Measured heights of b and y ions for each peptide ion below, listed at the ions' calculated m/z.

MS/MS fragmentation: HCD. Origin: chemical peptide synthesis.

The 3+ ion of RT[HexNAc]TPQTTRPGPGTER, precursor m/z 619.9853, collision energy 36
- 175.119 <97> y1
- 280.145 <3> y5++
- 357.182 <11> y7++
- 435.233 <2> y8++
- 485.757 <4> y9++
- 536.281 <3> y10++
- 573.299 <53> b8++
- 600.310 <6> y11++
- 616.305 <9> y6
- 648.836 <22> y12++
- 650.336 <4> b10++
- 699.360 <12> y13++
- 713.358 <100> y7
- 727.373 <13> b12++
- 777.897 <11> b13++
- 842.418 <72> b14++
- 851.424 <30> y14++
- 989.490 <3> b7

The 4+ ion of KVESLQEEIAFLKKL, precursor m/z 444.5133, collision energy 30
- 132.102 <4> y1
- 228.171 <6> b2
- 260.197 <24> y2
- 324.726 <5> y5++
- 357.213 <7> b3
- 360.244 <16> y6++
- 388.292 <15> y3
- 416.786 <14> y7++
- 444.245 <100> b4
- 444.603 <2> y11+++
- 481.308 <12> y8++
- 501.376 <16> y4
- 545.829 <21> y9++
- 557.329 <33> b5
- 609.858 <4> y10++
- 648.444 <21> y5
- 685.388 <3> b6
- 719.481 <26> y6
- 814.430 <3> b7
- 832.565 <7> y7

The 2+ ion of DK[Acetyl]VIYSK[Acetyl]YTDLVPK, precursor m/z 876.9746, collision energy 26
- 147.113 <4> y1
- 244.166 <66> y2
- 286.140 <88> b2
- 343.234 <11> y3
- 385.208 <100> b3
- 456.318 <4> y4
- 498.292 <23> b4
- 571.345 <5> y5
- 628.332 <1> y10++
- 661.356 <7> b5
- 672.393 <7> y6
- 684.874 <1> y11++
- 748.388 <2> b6
- 835.456 <11> y7
- 918.493 <3> b7
- 1005.562 <10> y8
- 1081.556 <3> b8
- 1092.594 <25> y9
- 1255.657 <41> y10
- 1297.631 <3> b10
- 1368.741 <28> y11
- 1410.715 <2> b11
- 1467.809 <10> y12
- 1509.784 <2> b12

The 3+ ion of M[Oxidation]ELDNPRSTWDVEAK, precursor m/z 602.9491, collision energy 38
- 147.113 <71> y1
- 218.150 <100> y2
- 277.085 <18> b2
- 347.193 <16> y3
- 390.169 <9> b3
- 424.711 <2> y7++
- 446.261 <26> y4
- 505.196 <3> b4
- 546.278 <2> y9++
- 561.288 <9> y5
- 594.804 <19> y10++
- 651.826 <16> y11++
- 709.339 <19> y12++
- 747.367 <5> y6
- 765.881 <12> y13++
- 830.402 <7> y14++
- 848.415 <2> y7
- 935.447 <3> y8
- 1361.579 <2> b11

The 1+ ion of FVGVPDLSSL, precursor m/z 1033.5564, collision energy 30
- 247.144 <22> b2
- 304.166 <45> b3
- 306.166 <3> y3
- 403.234 <8> b4
- 419.250 <5> y4
- 534.277 <2> y5
- 631.330 <100> y6
- 728.398 <3> b7
- 730.398 <3> y7
- 787.420 <3> y8
- 815.430 <1> b8

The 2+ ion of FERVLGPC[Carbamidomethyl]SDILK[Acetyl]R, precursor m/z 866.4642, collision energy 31
- 175.119 <56> y1
- 433.219 <23> b3
- 571.393 <91> y4
- 581.271 <22> b10++
- 645.372 <13> b5
- 702.393 <8> b6
- 728.409 <80> y12++
- 933.482 <6> y7
- 1030.535 <37> y8
- 1087.556 <69> y9
- 1161.536 <100> b10
- 1200.641 <50> y10
- 1274.620 <10> b11
- 1299.709 <28> y11
- 1387.704 <20> b12
- 1557.809 <22> b13

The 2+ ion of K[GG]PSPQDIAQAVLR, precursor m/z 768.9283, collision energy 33
- 175.119 <12> y1
- 288.203 <8> y2
- 340.198 <49> b2
- 387.271 <5> y3
- 427.230 <52> b3
- 458.309 <8> y4
- 524.283 <1> b4
- 555.817 <45> y10++
- 575.796 <2> b10++
- 586.367 <10> y5
- 599.333 <12> y11++
- 647.859 <21> y12++
- 652.341 <4> b5
- 657.404 <27> y6
- 767.368 <8> b6
- 770.488 <26> y7
- 880.452 <4> b7
- 885.515 <26> y8
- 951.489 <1> b8
- 1013.574 <10> y9
- 1079.548 <2> b9
- 1110.627 <100> y10
- 1150.585 <3> b10
- 1197.659 <72> y11
- 1249.654 <2> b11
- 1294.711 <50> y12
- 1362.738 <2> b12

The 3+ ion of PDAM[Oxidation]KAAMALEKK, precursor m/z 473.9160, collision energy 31
- 147.113 <100> y1
- 213.087 <30> b2
- 275.208 <42> y2
- 280.131 <6> b5++
- 284.124 <8> b3
- 294.689 <8> y5++
- 315.649 <22> b6++
- 360.210 <6> y6++
- 404.250 <16> y3
- 416.688 <8> b8++
- 431.159 <10> b4
- 431.247 <8> y8++
- 517.334 <22> y4
- 559.254 <12> b5
- 568.812 <10> y10++
- 588.372 <46> y5
- 604.331 <34> y11++
- 661.844 <68> y12++
- 719.412 <30> y6
- 790.449 <38> y7
- 832.369 <8> b8
- 861.486 <18> y8
- 903.406 <6> b9
- 989.581 <6> y9
- 1145.533 <6> b11

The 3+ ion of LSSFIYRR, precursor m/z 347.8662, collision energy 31
- 175.119 <31> y1
- 201.123 <3> b2
- 304.187 <6> y4++
- 377.722 <12> y5++
- 421.238 <35> y6++
- 464.754 <100> y7++
- 494.283 <5> y3
- 607.367 <4> y4

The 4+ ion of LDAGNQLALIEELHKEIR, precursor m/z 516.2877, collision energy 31
- 175.119 <5> y1
- 229.118 <9> b2
- 288.203 <9> y2
- 341.703 <2> y5++
- 357.177 <3> b4
- 398.245 <3> y6++
- 417.246 <3> y3
- 427.250 <6> y10+++
- 462.767 <8> y7++
- 471.220 <3> b5
- 527.288 <26> y8++
- 545.341 <8> y4
- 583.830 <44> y9++
- 588.332 <2> y15+++
- 599.278 <33> b6
- 640.372 <61> y10++
- 675.891 <100> y11++
- 682.399 <9> y5
- 712.362 <4> b7
- 732.433 <17> y12++
- 795.484 <5> y6
- 881.994 <5> y15++
- 924.526 <5> y7
- 1053.569 <11> y8